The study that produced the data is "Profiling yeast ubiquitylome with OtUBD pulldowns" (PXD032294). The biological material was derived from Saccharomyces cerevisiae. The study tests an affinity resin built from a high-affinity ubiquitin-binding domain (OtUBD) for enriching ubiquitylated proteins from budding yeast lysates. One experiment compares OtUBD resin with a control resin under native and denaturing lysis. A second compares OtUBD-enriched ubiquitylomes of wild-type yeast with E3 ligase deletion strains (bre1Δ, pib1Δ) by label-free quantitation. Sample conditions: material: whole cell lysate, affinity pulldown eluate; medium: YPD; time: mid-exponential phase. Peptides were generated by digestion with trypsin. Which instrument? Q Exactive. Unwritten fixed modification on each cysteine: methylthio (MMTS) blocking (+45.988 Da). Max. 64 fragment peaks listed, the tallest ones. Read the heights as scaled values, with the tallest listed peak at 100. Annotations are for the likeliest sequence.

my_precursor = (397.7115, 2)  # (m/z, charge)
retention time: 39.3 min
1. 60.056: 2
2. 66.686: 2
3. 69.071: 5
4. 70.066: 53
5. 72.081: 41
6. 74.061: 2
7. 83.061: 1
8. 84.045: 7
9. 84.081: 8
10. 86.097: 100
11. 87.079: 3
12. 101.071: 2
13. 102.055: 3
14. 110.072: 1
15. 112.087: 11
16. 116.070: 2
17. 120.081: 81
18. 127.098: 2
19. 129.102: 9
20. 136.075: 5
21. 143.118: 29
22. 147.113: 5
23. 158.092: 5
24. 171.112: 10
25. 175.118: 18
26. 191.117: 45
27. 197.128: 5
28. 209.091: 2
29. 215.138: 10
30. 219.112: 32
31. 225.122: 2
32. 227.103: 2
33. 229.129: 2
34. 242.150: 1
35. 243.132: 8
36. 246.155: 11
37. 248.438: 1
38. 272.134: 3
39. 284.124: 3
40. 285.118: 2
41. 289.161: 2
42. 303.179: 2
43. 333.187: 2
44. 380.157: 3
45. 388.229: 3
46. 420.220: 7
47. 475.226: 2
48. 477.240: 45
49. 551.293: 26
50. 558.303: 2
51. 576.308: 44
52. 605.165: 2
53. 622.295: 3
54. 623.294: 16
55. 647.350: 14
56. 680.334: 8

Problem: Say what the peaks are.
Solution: 175.12 = y1; 246.16 = y2; 333.19 = y3; 420.22 = y4; 477.24 = y5; 576.31 = y6; 647.35 = y7; 219.11 = b2; 158.09 = y1-NH3; 229.13 = y2-NH3; 558.30 = y6-H2O; 191.12 = a2; 143.12 = int AV-CO; 171.11 = int AV; 72.08 = imm V; 112.09 = imm R-NH3; 120.08 = imm F

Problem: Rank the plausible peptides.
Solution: FAVGSSAR
Probability: 99%

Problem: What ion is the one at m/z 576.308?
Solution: m/z 576.308 is y6: the last 6 residues (VGSSAR), charge 1+.

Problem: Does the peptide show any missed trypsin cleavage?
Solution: It has none.